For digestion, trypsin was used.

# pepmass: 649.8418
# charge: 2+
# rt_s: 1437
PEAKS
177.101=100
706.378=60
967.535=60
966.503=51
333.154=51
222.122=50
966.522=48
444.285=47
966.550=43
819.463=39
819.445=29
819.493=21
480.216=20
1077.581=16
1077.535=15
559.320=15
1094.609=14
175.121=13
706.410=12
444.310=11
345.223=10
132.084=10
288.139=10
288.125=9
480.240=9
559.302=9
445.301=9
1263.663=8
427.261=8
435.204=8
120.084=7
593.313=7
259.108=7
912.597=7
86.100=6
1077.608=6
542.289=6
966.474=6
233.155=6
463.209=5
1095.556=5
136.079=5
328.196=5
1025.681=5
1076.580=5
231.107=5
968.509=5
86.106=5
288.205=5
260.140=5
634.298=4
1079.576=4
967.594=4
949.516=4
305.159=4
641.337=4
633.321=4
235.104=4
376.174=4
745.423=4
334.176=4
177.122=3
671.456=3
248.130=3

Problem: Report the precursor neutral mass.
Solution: With 1.00728 as the proton mass, (m/z − 1.00728) × 2 = 1297.669 Da.

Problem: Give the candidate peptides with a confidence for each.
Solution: {"[Carbamidomethyl]-FQFLFDVGLR": 0.90}

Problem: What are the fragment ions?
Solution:
  175.12 y1
  288.21 y2
  345.22 y3
  444.29 y4
  559.32 y5
  706.38 y6
  819.46 y7
  966.55 y8
  1094.61 y9
  333.15 b2
  480.22 b3
  593.31 b4
  328.20 y3-NH3
  427.26 y4-NH3
  542.29 y5-NH3
  949.52 y8-NH3
  1076.58 y9-H2O
  1077.58 y9-NH3
  177.10 a1
  305.16 a2
  641.34 p-NH3++
  120.08 Imm-F

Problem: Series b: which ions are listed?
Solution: b2, b3 and b4.